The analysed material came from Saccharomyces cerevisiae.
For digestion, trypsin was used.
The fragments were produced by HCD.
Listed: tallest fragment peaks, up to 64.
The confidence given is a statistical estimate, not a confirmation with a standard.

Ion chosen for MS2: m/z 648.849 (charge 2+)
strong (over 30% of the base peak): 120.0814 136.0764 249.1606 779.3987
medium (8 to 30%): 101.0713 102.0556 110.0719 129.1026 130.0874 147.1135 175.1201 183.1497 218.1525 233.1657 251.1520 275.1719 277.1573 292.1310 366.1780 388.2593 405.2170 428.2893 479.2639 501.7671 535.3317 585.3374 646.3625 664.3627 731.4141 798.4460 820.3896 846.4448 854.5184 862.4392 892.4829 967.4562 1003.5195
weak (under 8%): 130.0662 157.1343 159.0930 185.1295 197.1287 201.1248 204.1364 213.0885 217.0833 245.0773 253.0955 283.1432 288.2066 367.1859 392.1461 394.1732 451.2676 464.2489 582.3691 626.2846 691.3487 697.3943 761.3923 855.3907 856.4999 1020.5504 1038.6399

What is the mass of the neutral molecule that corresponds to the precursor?
Multiplying (m/z − 1.00728) by 2 gives a neutral mass of 1295.683 Da.

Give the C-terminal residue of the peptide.
Residue: lysine (K).

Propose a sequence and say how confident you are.
1. LYQLN[Deamidated]EFLGAK | 0.99

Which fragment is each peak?
imm Q	101.0713
imm E	102.0556
imm F	120.0814
y1-H2O+	129.1026
y1-NH3+	130.0874
imm Y	136.0764
y1+	147.1135
y2-NH3+	201.1248
internal N[Deamidated]E-CO	217.0833
y2+	218.1525
internal N[Deamidated]E	245.0773
a2+	249.1606
y3+	275.1719
b2+	277.1573
internal YQ	292.1310
y4+	388.2593
internal N[Deamidated]EF	392.1461
b3+	405.2170
y9-H2O++	501.7671
y5+	535.3317
y6-H2O+	646.3625
y6+	664.3627
y7-H2O+	761.3923
y7+	779.3987
y8+	892.4829
y9-NH3+	1003.5195
y9+	1020.5504

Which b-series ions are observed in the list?
b2 and b3.